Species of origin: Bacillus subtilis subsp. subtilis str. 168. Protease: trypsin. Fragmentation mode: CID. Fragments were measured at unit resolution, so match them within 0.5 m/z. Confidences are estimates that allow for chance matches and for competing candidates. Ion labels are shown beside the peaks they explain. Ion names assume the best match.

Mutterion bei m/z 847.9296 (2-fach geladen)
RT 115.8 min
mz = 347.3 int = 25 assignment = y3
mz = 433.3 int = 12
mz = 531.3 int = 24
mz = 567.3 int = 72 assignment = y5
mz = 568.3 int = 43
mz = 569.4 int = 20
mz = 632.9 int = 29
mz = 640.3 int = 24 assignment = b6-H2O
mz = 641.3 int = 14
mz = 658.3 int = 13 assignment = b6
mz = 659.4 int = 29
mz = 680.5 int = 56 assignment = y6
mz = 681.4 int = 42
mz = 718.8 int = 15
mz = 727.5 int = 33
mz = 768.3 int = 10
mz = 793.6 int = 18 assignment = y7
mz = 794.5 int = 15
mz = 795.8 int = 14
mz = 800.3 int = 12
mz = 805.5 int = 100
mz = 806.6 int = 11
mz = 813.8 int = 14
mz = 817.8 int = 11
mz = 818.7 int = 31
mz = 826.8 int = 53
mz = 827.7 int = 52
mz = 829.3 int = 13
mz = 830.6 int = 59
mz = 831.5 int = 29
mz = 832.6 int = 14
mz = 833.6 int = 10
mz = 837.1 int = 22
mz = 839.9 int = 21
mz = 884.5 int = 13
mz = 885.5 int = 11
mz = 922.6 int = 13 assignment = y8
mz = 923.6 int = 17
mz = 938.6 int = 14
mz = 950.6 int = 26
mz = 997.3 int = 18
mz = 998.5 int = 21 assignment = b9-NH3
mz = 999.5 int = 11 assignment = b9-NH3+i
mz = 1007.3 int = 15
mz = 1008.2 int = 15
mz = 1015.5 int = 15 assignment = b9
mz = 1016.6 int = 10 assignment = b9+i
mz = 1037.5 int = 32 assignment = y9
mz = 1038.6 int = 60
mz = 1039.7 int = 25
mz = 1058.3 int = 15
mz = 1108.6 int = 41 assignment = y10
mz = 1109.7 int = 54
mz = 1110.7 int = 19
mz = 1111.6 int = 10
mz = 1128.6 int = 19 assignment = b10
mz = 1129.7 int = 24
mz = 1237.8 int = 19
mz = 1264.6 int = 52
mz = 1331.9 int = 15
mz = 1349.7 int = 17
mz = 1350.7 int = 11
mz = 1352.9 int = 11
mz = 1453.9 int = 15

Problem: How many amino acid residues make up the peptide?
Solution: 15 residues in total.

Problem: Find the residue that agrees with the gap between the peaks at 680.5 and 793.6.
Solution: The separation is 113.1, consistent with leucine or isoleucine (L/I) at residue mass 113.1.

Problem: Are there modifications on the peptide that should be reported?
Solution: None to report.

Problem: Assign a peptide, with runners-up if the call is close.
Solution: ELTDQADEILGYSIK
Confidence: high
Next best: none close

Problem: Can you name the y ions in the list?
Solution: y3, y5, y6, y7, y8, y9 and y10.

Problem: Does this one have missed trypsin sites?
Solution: No, none.

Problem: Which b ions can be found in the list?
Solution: b6, b9 and b10.

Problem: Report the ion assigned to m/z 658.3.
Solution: The m/z 658.3 peak is b6, meaning the first 6 residues (ELTDQA), charge 1+.